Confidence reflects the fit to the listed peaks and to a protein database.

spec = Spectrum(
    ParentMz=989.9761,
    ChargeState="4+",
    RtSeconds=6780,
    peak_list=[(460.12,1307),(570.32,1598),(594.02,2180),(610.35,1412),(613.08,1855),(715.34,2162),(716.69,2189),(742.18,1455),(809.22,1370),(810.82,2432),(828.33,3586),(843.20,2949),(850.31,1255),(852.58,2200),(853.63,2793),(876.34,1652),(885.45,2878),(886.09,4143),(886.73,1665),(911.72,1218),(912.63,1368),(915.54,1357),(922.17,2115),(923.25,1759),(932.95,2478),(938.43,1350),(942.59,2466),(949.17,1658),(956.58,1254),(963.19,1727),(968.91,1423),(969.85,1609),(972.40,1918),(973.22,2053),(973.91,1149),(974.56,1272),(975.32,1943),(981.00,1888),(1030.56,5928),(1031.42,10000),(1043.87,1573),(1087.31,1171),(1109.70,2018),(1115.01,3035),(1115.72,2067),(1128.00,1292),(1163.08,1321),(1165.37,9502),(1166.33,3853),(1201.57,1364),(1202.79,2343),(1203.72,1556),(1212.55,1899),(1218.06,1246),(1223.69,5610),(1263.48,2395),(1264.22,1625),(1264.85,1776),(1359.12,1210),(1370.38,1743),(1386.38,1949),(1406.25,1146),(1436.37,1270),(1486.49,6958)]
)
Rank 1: [TMT6plex]-DPPAMSPFEPMSDAK[TMT6plex]PATPVTDQTPM[Oxidation]EPEDPR picked at isotope +1 (0.85)
Mods: a TMT 6/10/11-plex tag on the N-terminus, a TMT 6/10/11-plex tag on K15 and oxidation on M26
Calculated monoisotopic mass: 3954.8731 Da
From protein: ornithine decarboxylase (PAPYR_3205, A0ABQ8UN30)
Taxon: Paratrimastix pyriformis
Measured neutral mass: 3955.875 Da (M+1 peak)
Annotation: 610.35 is b(4) | 742.18 is y(6) | 828.33 is b(6) | 949.17 is y(17)^2 | 1030.56 is b(15)^2 | 1087.31 is y(9) | 1115.01 is b(17)^2 | 1128.00 is y(18)^2 | 1163.08 is y(19)^2 | 1165.37 is b(18)^2 | 1201.57 is b(9) | 1263.48 is b(20)^2 | 1264.22 is y(21)^2

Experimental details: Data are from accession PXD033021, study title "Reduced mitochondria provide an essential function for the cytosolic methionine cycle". Species of origin: Paratrimastix pyriformis. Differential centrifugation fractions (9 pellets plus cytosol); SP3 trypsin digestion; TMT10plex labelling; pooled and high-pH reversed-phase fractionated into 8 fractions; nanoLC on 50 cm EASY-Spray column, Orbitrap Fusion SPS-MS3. Sample details: material: cells; tmt channels: differential centrifugation subcellular fractions (LOPIT). Protein cleavage by trypsin. Mass spectrometer: Orbitrap Fusion. Fragmentation method: CID. Fragment tolerance: 0.5 m/z.